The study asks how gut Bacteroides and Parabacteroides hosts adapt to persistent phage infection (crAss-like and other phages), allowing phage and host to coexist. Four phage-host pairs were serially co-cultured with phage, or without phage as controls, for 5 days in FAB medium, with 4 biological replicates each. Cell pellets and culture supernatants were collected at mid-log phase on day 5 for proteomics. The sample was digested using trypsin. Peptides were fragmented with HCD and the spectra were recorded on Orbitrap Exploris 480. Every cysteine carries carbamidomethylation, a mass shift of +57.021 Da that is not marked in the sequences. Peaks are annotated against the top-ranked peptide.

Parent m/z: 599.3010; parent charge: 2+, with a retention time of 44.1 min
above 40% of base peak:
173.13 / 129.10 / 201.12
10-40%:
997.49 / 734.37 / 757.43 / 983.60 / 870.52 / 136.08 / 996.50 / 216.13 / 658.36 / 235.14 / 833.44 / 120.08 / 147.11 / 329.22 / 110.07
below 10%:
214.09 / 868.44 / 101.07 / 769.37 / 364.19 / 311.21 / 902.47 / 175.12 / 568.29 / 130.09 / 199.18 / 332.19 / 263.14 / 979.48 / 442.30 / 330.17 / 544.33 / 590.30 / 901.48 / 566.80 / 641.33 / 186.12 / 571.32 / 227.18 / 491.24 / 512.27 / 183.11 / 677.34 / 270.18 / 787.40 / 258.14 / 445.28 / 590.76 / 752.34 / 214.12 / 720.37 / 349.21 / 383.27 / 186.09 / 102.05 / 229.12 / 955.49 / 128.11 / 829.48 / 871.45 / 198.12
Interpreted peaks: {"y(1) +K": 147.11, "y(3) +TT": 349.21, "y(4) +Y": 512.27, "y(6) +QE": 769.37, "y(7) +V": 868.44, "y(8) +E": 997.49, "b(2) +TV": 201.12, "b(3) +E": 330.17, "y(1)-H2O": 129.10, "y(1)-NH3": 130.09, "y(8)-H2O": 979.48, "b(2)-H2O": 183.11, "a(2)": 173.13, "p-H2O(2+)": 590.30, "imm(Q)": 101.07, "imm(E)": 102.05, "imm(Y)": 136.08}
Suggested sequence: TVEVQEYTTK - 99%
Modified residues: none; Elemental formula: C52H84N12O20; Calculated mass: 1196.5925 Da; Precursor mass error: -4.2 ppm; Neutral mass: 1196.587 Da